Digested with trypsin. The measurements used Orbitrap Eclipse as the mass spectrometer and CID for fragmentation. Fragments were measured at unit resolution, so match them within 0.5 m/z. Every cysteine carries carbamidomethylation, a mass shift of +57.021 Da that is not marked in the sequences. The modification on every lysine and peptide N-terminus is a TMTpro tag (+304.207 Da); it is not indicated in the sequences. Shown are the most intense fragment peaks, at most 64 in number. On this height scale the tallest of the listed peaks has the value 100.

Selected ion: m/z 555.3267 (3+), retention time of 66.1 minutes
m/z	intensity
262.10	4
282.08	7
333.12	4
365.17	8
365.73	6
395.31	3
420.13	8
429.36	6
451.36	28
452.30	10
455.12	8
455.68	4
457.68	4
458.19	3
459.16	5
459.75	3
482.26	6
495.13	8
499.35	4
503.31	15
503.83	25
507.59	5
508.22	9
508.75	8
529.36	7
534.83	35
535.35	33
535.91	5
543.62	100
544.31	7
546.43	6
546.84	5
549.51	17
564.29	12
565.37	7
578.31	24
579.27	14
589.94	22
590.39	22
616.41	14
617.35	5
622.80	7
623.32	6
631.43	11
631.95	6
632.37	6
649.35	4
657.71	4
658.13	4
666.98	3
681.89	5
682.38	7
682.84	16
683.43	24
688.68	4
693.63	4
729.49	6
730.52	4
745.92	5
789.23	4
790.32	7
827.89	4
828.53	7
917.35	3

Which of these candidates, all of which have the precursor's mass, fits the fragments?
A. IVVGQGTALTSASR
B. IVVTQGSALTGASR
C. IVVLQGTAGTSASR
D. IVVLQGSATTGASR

Option C, IVVLQGTAGTSASR. Matching b and y ions: 4 for A, 3 for B, 7 for C and 4 for D.

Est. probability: 99%
Explained peaks: 262.10 = y2, 333.12 = y3, 420.13 = y4, 503.31 = y5-18, 508.22 = b7^2, 534.83 = b8-18^2, 543.62 = b8^2, 549.51 = p-18^3, 578.31 = y6, 616.41 = b3, 617.35 = b3 isotope, 649.35 = y7, 729.49 = b4